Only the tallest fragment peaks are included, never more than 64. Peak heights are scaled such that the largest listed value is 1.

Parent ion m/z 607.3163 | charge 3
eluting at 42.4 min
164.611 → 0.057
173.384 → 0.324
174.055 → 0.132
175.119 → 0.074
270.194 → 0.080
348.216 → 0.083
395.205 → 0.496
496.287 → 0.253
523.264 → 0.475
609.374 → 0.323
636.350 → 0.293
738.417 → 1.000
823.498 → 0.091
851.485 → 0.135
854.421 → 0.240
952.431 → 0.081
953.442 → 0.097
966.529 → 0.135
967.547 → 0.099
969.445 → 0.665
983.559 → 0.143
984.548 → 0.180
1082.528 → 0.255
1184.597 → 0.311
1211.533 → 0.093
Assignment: RLPELELDW[Dioxidation]LQGYR
Conf.: 0.90
PTMs: dioxidation on W9 | Bond coverage: 10 of 13 | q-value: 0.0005 | From protein: Trehalase (FEAC_05640, A0A0D8FX71) | Species: Ferrimicrobium acidiphilum | Stretches of unproven order: R1-L2, P3-E4, G12-Y13
Annotated peaks: 175.119 y1; 395.205 y3; 523.264 y4; 636.350 y5; 854.421 y6; 969.445 y7; 1082.528 y8; 270.194 b2; 496.287 b4; 609.374 b5; 738.417 b6; 966.529 b8; 1184.597 b9

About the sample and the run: Sample origin: Ferrimicrobium acidiphilum DSM 19497. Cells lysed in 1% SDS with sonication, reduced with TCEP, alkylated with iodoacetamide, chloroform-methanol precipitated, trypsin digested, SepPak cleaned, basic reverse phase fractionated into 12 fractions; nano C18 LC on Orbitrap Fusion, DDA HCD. Experimental condition: strain: DSM 19497; material: cells. For digestion, trypsin was used. How were the spectra acquired? On Orbitrap Fusion, using HCD.